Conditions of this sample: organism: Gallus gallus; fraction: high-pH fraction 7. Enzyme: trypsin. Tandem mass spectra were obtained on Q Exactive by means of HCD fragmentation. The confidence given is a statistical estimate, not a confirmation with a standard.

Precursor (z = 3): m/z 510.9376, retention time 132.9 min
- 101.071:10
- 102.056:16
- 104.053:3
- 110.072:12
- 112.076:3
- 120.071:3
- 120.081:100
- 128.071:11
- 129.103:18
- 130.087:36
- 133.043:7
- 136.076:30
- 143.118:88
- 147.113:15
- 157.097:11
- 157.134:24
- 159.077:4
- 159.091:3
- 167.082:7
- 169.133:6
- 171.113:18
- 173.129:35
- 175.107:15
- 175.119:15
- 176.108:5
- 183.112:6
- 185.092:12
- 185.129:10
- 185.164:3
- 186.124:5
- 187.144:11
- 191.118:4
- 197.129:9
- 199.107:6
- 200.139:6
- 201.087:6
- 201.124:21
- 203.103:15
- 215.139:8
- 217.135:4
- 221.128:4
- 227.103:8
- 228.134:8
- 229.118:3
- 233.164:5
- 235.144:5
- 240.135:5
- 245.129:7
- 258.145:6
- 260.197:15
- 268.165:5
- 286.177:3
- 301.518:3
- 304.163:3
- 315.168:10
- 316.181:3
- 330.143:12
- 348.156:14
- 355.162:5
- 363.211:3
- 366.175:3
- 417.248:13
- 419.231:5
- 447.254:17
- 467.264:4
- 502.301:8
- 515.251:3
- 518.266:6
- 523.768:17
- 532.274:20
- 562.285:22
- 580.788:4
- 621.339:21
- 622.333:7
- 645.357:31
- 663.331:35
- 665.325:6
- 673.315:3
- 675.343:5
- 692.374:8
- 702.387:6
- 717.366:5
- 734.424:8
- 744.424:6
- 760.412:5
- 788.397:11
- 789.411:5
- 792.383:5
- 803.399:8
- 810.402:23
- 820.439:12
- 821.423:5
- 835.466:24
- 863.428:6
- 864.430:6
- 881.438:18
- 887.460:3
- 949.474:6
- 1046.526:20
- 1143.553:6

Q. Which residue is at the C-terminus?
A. K = lysine.

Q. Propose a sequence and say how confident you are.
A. GISLNPEQW[+3.9949]NQLK (prob. 0.90)

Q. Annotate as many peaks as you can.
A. 147.113 y1, 260.197 y2, 502.301 y4, 692.374 y5, 820.439 y6, 949.474 y7, 1046.526 y8, 523.768 y8(2+), 580.788 y9(2+), 171.113 b2, 258.145 b3, 1143.553 b10, 129.103 y1-H2O, 130.087 y1-NH3, 675.343 y5-NH3, 803.399 y6-NH3, 515.251 y8-NH3(2+), 240.135 b3-H2O, 467.264 b5-H2O, 821.423 b8-H2O, 143.118 a2, 315.168 SLN internal, 355.162 PEQ internal, 101.071 immonium Q, 102.056 immonium E, 159.091 immonium W

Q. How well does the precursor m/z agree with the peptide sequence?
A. Calculated m/z: 510.9352; error: +4.7 ppm.